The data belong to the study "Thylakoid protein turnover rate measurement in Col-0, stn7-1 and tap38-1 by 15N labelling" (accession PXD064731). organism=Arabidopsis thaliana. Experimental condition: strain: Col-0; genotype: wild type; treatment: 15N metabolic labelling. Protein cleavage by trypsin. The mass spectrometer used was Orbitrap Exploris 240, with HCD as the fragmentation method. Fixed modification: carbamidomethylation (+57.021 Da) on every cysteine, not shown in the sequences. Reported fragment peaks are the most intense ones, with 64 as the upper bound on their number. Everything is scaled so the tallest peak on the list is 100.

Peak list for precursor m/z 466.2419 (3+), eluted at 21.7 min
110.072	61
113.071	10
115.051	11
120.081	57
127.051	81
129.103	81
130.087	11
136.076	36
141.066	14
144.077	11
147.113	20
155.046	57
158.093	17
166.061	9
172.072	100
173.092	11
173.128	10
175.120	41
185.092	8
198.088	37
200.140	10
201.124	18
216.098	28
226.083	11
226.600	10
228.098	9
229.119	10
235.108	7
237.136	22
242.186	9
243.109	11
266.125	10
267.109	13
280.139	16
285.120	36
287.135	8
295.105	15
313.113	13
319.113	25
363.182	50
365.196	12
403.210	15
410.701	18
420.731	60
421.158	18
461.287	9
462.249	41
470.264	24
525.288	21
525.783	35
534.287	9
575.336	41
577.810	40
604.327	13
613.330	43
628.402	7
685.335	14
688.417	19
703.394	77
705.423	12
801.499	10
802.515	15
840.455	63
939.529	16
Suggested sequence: GNASQVHQLVGMR (99%)
Mods: none
Formula: C57H97N21O18S
Calculated monoisotopic mass: 1395.7041 Da
Cleavages seen: 9 of 12
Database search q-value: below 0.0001
Protein: DNA-directed RNA polymerase subunit beta'' (rpoC2, P56764)
Location: 138-150
Residues whose order the peaks leave open: G1-N2, S4-Q5, G11-M12
Peak labels:
imm. H 110.072
a2 144.077
b2-NH3 155.046
y1-NH3 158.093
b2 172.072
y1 175.120
internal SQ-H2O 198.088
internal SQ 216.098
b3-NH3 226.083
internal VH 237.136
b3 243.109
internal HQ 266.125
internal ASQ 287.135
b4-NH3 313.113
y3 363.182
internal QVH 365.196
y7 2+ 420.731
y4 462.249
y8 2+ 470.264
y9-NH3 2+ 525.783
y5 575.336
y10 2+ 577.810
y11-H2O 2+ 604.327
y11 2+ 613.330
y6 703.394
y7 840.455
y8 939.529